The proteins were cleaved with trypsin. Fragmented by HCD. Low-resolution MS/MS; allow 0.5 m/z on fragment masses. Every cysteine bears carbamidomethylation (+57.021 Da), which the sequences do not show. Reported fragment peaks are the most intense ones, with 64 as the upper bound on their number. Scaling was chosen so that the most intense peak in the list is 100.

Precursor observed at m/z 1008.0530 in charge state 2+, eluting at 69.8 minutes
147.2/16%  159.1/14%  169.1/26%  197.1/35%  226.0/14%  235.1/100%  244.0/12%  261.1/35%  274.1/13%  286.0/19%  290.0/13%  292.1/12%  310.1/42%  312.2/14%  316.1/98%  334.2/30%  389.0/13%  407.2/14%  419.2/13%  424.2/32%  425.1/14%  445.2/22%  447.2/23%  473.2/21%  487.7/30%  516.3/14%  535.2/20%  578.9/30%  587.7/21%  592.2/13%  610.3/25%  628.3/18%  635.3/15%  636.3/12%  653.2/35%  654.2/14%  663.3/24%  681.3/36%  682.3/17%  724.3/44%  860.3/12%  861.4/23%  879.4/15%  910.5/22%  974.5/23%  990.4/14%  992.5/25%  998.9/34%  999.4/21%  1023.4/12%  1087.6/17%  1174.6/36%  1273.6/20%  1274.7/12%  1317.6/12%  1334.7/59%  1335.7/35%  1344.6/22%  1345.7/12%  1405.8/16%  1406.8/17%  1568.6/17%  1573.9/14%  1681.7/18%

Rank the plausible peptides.
HPVLYAPTILSVATQYNK (0.99)

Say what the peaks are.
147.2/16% [y1]  159.1/14% [none]  169.1/26% [none]  197.1/35% [none]  226.0/14% [none]  235.1/100% [b2]  244.0/12% [y2-NH3]  261.1/35% [y2]  274.1/13% [none]  286.0/19% [none]  290.0/13% [none]  292.1/12% [none]  310.1/42% [none]  312.2/14% [none]  316.1/98% [b3-H2O]  334.2/30% [b3]  389.0/13% [none]  407.2/14% [y3-NH3]  419.2/13% [a4]  424.2/32% [y3]  425.1/14% [none]  445.2/22% [none]  447.2/23% [b4]  473.2/21% [none]  487.7/30% [none]  516.3/14% [none]  535.2/20% [y4-NH3]  578.9/30% [none]  587.7/21% [none]  592.2/13% [b5-H2O]  610.3/25% [b5]  628.3/18% [none]  635.3/15% [y5-H2O]  636.3/12% [none]  653.2/35% [y5]  654.2/14% [y5 iso1]  663.3/24% [b6-H2O]  681.3/36% [b6]  682.3/17% [b6 iso1]  724.3/44% [y6]  860.3/12% [none]  861.4/23% [b8-H2O]  879.4/15% [b8]  910.5/22% [y8]  974.5/23% [b9-H2O]  990.4/14% [none]  992.5/25% [b9]  998.9/34% [p-H2O^2]  999.4/21% [none]  1023.4/12% [y9]  1087.6/17% [b10-H2O]  1174.6/36% [b11-H2O]  1273.6/20% [b12-H2O]  1274.7/12% [b12-H2O iso1]  1317.6/12% [y12-NH3]  1334.7/59% [y12]  1335.7/35% [y12 iso1]  1344.6/22% [none]  1345.7/12% [none]  1405.8/16% [y13]  1406.8/17% [y13 iso1]  1568.6/17% [y14]  1573.9/14% [b15-H2O]  1681.7/18% [none]

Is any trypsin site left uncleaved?
It has none.

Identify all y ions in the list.
y1, y2, y3, y5, y6, y8, y9, y12, y13 and y14.

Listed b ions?
b2, b3, b4, b5, b6, b8 and b9.

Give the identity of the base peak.
The peak at m/z 235.1 is the ion b2, which here means the first 2 residues (HP), charge 1+.